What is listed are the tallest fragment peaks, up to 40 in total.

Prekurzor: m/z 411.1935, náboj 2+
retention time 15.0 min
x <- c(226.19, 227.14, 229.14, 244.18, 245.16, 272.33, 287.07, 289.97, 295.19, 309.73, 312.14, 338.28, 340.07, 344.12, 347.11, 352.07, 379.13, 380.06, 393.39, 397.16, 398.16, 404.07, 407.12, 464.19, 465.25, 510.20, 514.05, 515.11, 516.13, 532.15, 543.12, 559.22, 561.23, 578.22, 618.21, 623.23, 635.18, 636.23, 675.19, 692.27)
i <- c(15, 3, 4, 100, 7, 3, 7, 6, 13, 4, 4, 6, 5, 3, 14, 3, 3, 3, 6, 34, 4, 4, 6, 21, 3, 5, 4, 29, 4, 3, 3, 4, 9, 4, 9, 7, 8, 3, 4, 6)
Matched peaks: y(3) = 407.12, y(4) = 464.19, y(6) = 635.18, y(7) = 692.27, y(7)^2+ = 347.11, y(6)-17 = 618.21, b(4)-18 = 340.07, b(5)-18 = 397.16, y(2)-18 or b(3)-18 = 226.19, y(2) or b(3) = 244.18, b(6)-17 or y(5)-17 = 561.23, y(4) isotope = 465.25, y(6) isotope = 636.23
Putative IDs:
* EGGNGYPK, probability 99%
Molecular formula: C35H52N10O13; Error: +1.1 ppm; Share of listed intensity explained: 61%; Backbone bonds with an ion: 4 of 7; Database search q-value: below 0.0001; Protein: Major biofilm matrix component (tasA, P54507); Measured neutral mass: 820.372 Da; Residues whose order the peaks leave open: G3-N4, Y6-K8

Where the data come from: This sample is of Bacillus subtilis subsp. subtilis NCIB 3610 = ATCC 6051 = DSM 10 origin. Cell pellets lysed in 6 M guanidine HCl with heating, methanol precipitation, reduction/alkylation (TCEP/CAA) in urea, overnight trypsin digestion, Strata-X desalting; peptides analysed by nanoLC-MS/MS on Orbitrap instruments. Recorded for this sample: strain: NCIB 3610; material: pellicle biofilm cells; time: 32 h. The proteins underwent trypsin digestion. The method of fragmentation was HCD. Fragment tolerance: 0.5 m/z.